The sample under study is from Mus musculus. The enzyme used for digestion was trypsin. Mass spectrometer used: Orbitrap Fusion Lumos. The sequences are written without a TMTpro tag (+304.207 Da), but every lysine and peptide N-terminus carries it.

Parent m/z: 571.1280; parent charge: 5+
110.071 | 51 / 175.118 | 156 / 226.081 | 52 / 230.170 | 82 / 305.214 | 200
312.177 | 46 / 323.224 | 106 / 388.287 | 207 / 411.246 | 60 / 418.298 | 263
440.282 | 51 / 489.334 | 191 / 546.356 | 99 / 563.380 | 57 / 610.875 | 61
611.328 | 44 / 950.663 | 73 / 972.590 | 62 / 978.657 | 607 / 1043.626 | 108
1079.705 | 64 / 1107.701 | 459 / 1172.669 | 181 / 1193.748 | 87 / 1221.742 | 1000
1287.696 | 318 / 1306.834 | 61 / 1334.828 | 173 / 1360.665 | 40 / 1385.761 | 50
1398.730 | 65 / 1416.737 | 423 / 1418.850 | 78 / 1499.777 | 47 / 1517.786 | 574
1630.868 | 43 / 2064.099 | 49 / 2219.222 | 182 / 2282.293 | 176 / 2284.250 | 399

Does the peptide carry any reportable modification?
None.

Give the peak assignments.
b6	1221.74
b4	978.66
y10	1517.79
b5	1107.70
y9	1416.74
y8	1287.70
b1	418.30
intact tag	305.21
b2	489.33
y7	1172.67
b7	1334.83
y1	175.12
y6	1043.63
b3	546.36
a6	1193.75
b8-NH3	1418.85
a4	950.66
y9-H2O	1398.73
a5	1079.71
y5	972.59
a7	1306.83
y3	411.25
Imm-H	110.07
y10-H2O	1499.78
y2	312.18
y11	1630.87

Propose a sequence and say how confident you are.
- LAGKENITEDEAKEVHR [99%]

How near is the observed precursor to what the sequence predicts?
By calculation the m/z is 571.1277, which means an error of +0.5 ppm.

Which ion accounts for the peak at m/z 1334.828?
At m/z 1334.828: b7, corresponding to the first 7 residues (LAGKENI), charge 1+.